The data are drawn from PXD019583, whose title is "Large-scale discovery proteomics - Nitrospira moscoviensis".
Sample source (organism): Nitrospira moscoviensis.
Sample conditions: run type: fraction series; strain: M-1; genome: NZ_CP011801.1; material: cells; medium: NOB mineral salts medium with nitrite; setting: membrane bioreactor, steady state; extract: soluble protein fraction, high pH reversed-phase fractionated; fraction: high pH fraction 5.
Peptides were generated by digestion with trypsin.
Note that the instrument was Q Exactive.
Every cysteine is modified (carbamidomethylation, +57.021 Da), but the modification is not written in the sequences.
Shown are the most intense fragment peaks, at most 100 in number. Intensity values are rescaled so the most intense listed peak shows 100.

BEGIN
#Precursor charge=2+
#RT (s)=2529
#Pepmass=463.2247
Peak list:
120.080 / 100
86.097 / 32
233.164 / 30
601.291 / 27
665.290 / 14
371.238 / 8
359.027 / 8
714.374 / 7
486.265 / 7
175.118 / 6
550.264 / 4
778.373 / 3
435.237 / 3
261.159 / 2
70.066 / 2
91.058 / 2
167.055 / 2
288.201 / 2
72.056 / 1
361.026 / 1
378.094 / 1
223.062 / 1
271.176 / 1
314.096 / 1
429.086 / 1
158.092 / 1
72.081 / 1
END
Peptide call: FLDDM[Oxidation]LR, secure
Chemical formula: C40H64N10O13S
Calculated monoisotopic mass: 924.4375 Da
Backbone bonds with an ion: 6 of 6
Observed mass: 924.435 Da
Order not fixed by the main ion series: none
Interpreted peaks:
175.118	y1
288.201	y2
435.237	y3
550.264	y4
665.290	y5
778.373	y6
261.159	b2
158.092	y1-17
271.176	y2-17
371.238	y3-64
486.265	y4-64
601.291	y5-64
714.374	y6-64
233.164	a2
378.094	internal-DDM[Oxidation]
86.097	Imm-L/I
120.080	Imm-F